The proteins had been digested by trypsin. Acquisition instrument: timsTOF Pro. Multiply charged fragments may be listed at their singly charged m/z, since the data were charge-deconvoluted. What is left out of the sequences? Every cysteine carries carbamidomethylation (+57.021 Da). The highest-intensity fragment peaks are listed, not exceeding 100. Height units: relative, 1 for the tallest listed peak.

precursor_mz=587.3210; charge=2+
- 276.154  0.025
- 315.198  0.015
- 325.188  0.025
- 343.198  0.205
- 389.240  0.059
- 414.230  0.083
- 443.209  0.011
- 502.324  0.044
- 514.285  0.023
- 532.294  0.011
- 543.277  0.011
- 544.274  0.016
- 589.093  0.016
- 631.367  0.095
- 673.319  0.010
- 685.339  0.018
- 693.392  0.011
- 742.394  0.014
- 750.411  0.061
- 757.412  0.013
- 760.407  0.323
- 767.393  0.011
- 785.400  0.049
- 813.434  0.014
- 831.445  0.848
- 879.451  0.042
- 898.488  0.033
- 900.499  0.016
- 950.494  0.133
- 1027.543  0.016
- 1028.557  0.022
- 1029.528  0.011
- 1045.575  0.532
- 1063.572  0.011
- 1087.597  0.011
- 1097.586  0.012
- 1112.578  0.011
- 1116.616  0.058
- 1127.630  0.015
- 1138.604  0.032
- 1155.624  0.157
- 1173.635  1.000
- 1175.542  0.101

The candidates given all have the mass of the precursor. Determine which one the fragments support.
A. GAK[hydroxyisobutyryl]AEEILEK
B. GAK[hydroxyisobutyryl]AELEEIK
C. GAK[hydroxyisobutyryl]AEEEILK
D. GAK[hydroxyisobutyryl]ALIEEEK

Selected: A, GAK[hydroxyisobutyryl]AEEILEK.

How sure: 90%
Fragment matches:
276.154  y2 +EK
389.240  y3 +L
502.324  y4 +I
631.367  y5 +E
760.407  y6 +E
831.445  y7 +A
1045.575  y8 +K[hydroxyisobutyryl]
1116.616  y9 +A
343.198  b3 +GAK[hydroxyisobutyryl]
414.230  b4 +A
543.277  b5 +E
785.400  b7 +EI
898.488  b8 +L
742.394  y6-H2O
813.434  y7-H2O
1028.557  y8-NH3
514.285  y8-H2O^2+
325.188  b3-H2O
767.393  b7-H2O
757.412  a7
1173.635  p